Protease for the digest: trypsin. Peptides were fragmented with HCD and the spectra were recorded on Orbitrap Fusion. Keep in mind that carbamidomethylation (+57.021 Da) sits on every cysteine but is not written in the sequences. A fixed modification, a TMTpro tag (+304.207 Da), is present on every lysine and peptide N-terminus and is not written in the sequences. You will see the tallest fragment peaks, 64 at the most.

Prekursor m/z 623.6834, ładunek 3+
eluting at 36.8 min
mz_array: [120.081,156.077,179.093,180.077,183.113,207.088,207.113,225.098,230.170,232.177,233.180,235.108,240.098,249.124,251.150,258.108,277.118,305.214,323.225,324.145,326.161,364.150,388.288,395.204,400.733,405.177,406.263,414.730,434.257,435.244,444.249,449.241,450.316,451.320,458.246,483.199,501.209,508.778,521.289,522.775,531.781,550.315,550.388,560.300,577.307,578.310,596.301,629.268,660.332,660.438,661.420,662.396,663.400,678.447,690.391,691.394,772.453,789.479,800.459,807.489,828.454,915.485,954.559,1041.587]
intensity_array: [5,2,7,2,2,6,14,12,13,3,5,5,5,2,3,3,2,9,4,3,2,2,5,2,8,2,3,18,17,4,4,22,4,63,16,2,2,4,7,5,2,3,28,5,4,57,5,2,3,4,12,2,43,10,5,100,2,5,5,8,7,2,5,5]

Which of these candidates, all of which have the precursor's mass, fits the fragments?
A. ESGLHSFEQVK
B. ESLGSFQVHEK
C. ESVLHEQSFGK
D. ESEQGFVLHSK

A, i.e. ESGLHSFEQVK. Counting the matched b and y ions gives 17 for A, 4 for B, 3 for C and 3 for D.

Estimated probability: 0.99
Interpreted peaks:
m/z 691.394: b4
m/z 451.320: y1
m/z 578.310: b3
m/z 663.400: a4
m/z 550.388: y2
m/z 449.241: b6-18^2
m/z 414.730: b5^2
m/z 434.257: b1
m/z 458.246: b6^2
m/z 207.113: int. SF-28
m/z 225.098: int. HS
m/z 661.420: y3-17
m/z 678.447: y3
m/z 305.214: tag ion
m/z 807.489: y4
m/z 521.289: b2
m/z 828.454: b5
m/z 207.088: int. HS-18
m/z 235.108: int. SF
m/z 1041.587: y6
m/z 240.098: int. EQ-18
m/z 954.559: y5
m/z 120.081: imm. F
m/z 800.459: a5
m/z 560.300: b3-18
m/z 789.479: y4-18
m/z 596.301: b8^2
m/z 522.775: b7-18^2
m/z 660.438: y3-18
m/z 258.108: int. EQ
m/z 406.263: a1
m/z 251.150: int. LH
m/z 550.315: a3
m/z 660.332: b9^2
m/z 405.177: int. FEQ
m/z 501.209: int. HSFE
m/z 277.118: int. FE
m/z 395.204: int. SGLH
m/z 915.485: b6
m/z 531.781: b7^2
m/z 364.150: int. SFE
m/z 249.124: int. FE-28